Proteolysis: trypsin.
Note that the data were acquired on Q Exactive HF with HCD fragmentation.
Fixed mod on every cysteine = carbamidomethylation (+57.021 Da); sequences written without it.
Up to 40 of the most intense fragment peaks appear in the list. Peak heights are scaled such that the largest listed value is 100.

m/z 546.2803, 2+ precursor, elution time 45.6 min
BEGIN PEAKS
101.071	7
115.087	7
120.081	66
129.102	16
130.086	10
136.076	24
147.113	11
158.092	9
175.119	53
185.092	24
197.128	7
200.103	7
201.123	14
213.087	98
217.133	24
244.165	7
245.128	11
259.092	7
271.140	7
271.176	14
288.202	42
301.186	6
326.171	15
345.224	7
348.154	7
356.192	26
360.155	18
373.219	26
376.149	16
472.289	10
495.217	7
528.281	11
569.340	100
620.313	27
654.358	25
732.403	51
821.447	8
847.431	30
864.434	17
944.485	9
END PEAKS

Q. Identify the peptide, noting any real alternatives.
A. FPDYPVPTR
Conf.: 99%

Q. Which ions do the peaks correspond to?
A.
  569.340 y5
  213.087 int(PD)
  120.081 Imm-F
  175.119 y1
  732.403 y6
  847.431 y7
  373.219 y3
  356.192 y3-NH3
  217.133 a2
  136.076 Imm-Y
  185.092 int(PD-CO)
  360.155 b3
  376.149 int(PDY)
  245.128 b2
  472.289 y4
  158.092 y1-NH3
  944.485 y8
  197.128 int(PV)

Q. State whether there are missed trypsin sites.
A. No, none.

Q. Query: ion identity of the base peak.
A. The peak at m/z 569.340 is assigned to y5, which represents the last 5 residues (PVPTR), charge 1+.